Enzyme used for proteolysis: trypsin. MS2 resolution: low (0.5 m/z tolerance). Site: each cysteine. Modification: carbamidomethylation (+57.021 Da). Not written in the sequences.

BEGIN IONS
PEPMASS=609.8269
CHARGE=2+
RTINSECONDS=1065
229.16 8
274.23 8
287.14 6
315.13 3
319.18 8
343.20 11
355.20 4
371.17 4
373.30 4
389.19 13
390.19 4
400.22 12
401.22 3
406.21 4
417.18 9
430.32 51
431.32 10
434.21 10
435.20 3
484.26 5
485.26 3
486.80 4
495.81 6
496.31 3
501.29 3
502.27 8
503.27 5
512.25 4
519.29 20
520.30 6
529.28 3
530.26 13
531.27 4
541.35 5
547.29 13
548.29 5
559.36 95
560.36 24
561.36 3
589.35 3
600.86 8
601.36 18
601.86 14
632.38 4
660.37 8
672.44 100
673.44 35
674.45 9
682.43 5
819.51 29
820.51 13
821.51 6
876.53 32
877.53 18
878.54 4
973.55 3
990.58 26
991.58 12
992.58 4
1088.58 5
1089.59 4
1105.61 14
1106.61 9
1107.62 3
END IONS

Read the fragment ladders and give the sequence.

Converting the precursor at m/z 609.8269 (2+) to neutral mass gives 1217.639 Da.

Start at 19.018 (water plus a proton) and follow the y series from the C-terminus:
y2 274.23: +255.21 = a mass that would fit R + V
y3 373.30: +99.07 = V
y4 430.32: +57.02 = G
y5 559.36: +129.04 = E
y6 672.44: +113.08 = L/I
y7 819.51: +147.07 = F
y8 876.53: +57.02 = G
y9 990.58: +114.05 = N
y10 1105.61: +115.03 = D
MH+ exceeds the last y ion by 113.04, corresponding to L/I

Stepping through the b ions from the N-terminus, beginning from a proton (1.007):
b2 229.16: +228.15 = a mass that would fit D + L/I, or E + V, or M + P, or N + N
b3 343.20: +114.04 = N
b4 400.22: +57.02 = G
b5 547.29: +147.07 = F
b6 660.37: +113.08 = L/I

Partial sequence: LDNGFLEGV[gap 255.21]. L stands for leucine or isoleucine, which have the same mass.

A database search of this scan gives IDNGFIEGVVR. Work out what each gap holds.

255.21 = VR (calculated 255.170)
Whole peptide: calculated 1217.640 Da, measured 1217.639.

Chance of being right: 0.99
Fragment matches:
y2: 274.23
y3: 373.30
y4: 430.32
y5: 559.36
y6: 672.44
y7: 819.51
y8: 876.53
y9: 990.58
y9^2: 495.81
y10: 1105.61
b2: 229.16
b3: 343.20
b4: 400.22
b5: 547.29
b6: 660.37
y3-18: 355.20
y5-18: 541.35
y9-17: 973.55
y10-17: 1088.58
b5-18: 529.28
b5-17: 530.26
a3: 315.13
a5: 519.29
a6: 632.38
precursor-18^2: 600.86
b4 M+1: 401.22
y4 M+1: 431.32
b5-17 M+1: 531.27
b5 M+1: 548.29
y5 M+1: 560.36
y6 M+1: 673.44
y7 M+1: 820.51
y8 M+1: 877.53
y9 M+1: 991.58
y10-17 M+1: 1089.59
y10 M+1: 1106.61